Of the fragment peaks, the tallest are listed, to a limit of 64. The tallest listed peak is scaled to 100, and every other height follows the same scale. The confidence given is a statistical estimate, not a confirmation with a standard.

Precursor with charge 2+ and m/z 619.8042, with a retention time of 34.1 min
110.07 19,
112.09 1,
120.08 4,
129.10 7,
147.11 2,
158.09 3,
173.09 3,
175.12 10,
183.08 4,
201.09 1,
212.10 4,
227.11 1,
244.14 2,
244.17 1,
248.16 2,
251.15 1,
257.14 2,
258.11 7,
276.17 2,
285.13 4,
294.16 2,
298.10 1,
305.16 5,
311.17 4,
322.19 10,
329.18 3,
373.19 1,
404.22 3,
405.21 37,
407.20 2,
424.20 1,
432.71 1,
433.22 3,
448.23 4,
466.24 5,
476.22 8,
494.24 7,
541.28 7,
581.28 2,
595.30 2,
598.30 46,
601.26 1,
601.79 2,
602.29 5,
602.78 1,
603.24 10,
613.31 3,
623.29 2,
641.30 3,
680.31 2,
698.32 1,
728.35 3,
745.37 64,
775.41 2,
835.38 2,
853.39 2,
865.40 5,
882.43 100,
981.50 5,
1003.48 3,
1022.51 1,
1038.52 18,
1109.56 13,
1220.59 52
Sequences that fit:
* EAGVHFGHQTR: very strong, 99%
Modifications: none
Molecular formula: C53H79N19O16
Calculated monoisotopic mass: 1237.5952 Da
Precursor mass error: -1.1 ppm
Explained intensity: 68%
Bonds covered: 10 of 10
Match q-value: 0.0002
Measured neutral mass: 1237.594 Da
Cleavage: one end was not made by the enzyme
Residues the ladder does not order: none
Explained peaks: 110.07 is imm. H, 112.09 is imm. R-17, 120.08 is imm. F, 158.09 is y1-17, 173.09 is a2, 175.12 is y1, 183.08 is b2-18, 201.09 is b2, 257.14 is HF-28 internal, 258.11 is b3, 276.17 is y2, 285.13 is HF internal, 294.16 is GVH internal, 373.19 is y6(2+), 404.22 is y3, 432.71 is y7-18(2+), 466.24 is a5, 476.22 is b5-18, 494.24 is b5, 541.28 is y4, 581.28 is y5-17, 598.30 is y5, 613.31 is a6, 623.29 is b6-18, 641.30 is b6, 680.31 is b7-18, 698.32 is b7, 728.35 is y6-17, 745.37 is y6, 835.38 is b8, 865.40 is y7-17, 882.43 is y7, 981.50 is y8, 1038.52 is y9, 1109.56 is y10

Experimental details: Digestion of the proteins employed trypsin. What were the spectra measured on? Orbitrap Exploris 480.